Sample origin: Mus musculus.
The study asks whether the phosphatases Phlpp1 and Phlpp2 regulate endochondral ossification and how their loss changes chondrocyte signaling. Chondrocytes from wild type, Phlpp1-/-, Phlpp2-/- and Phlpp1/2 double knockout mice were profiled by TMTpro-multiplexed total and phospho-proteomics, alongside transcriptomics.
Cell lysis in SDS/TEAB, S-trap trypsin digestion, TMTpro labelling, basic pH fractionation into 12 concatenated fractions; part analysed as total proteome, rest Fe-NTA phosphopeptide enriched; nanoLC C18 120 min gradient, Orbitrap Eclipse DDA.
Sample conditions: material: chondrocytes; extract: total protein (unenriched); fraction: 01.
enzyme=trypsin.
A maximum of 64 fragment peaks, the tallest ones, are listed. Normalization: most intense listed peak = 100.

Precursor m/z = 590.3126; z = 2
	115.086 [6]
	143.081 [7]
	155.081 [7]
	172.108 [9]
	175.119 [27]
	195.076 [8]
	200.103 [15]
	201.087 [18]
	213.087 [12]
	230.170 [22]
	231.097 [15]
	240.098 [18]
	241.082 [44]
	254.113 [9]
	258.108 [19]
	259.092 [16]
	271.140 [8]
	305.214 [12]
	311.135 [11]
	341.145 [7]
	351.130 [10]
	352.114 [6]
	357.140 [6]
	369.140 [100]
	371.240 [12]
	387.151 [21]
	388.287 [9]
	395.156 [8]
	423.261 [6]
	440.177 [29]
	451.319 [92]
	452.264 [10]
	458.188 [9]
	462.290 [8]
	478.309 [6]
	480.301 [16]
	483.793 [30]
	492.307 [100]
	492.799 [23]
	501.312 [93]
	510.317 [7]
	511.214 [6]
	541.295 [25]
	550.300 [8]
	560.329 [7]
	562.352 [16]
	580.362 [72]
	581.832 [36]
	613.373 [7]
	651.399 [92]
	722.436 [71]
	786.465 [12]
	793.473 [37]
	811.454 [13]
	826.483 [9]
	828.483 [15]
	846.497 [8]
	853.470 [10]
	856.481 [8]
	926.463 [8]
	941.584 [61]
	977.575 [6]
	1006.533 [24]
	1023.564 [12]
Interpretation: EEQAAAEK(tmtpro)
How sure: 99%
Modifications: a TMTpro tag on K8 | Error: +0.2 ppm | Share of listed intensity explained: 51% | Bond coverage: 6 of 7 | From protein: Small ribosomal subunit protein uS2 (Rpsa, P14206) | Location: 213-220 | Precursor neutral mass: 1178.611 Da
Fragment annotation:
	115.086 [6] [internal AA-CO]
	143.081 [7] [internal AA]
	155.081 [7] [?]
	172.108 [9] [internal QA-CO]
	175.119 [27] [?]
	195.076 [8] [?]
	200.103 [15] [internal QA]
	201.087 [18] [internal AE]
	213.087 [12] [?]
	230.170 [22] [?]
	231.097 [15] [a2]
	240.098 [18] [internal EQ-H2O]
	241.082 [44] [b2-H2O]
	254.113 [9] [?]
	258.108 [19] [internal EQ]
	259.092 [16] [b2]
	271.140 [8] [internal QAA]
	305.214 [12] [intact tag]
	311.135 [11] [?]
	341.145 [7] [?]
	351.130 [10] [?]
	352.114 [6] [?]
	357.140 [6] [?]
	369.140 [100] [b3-H2O]
	371.240 [12] [?]
	387.151 [21] [b3]
	388.287 [9] [?]
	395.156 [8] [?]
	423.261 [6] [?]
	440.177 [29] [b4-H2O]
	451.319 [92] [y1]
	452.264 [10] [y6-H2O^2]
	458.188 [9] [b4]
	462.290 [8] [?]
	478.309 [6] [?]
	480.301 [16] [?]
	483.793 [30] [?]
	492.307 [100] [?]
	492.799 [23] [?]
	501.312 [93] [?]
	510.317 [7] [?]
	511.214 [6] [b5-H2O]
	541.295 [25] [?]
	550.300 [8] [?]
	560.329 [7] [?]
	562.352 [16] [y2-H2O]
	580.362 [72] [y2]
	581.832 [36] [?]
	613.373 [7] [?]
	651.399 [92] [y3]
	722.436 [71] [y4]
	786.465 [12] [?]
	793.473 [37] [y5]
	811.454 [13] [?]
	826.483 [9] [?]
	828.483 [15] [?]
	846.497 [8] [?]
	853.470 [10] [?]
	856.481 [8] [?]
	926.463 [8] [?]
	941.584 [61] [?]
	977.575 [6] [?]
	1006.533 [24] [?]
	1023.564 [12] [?]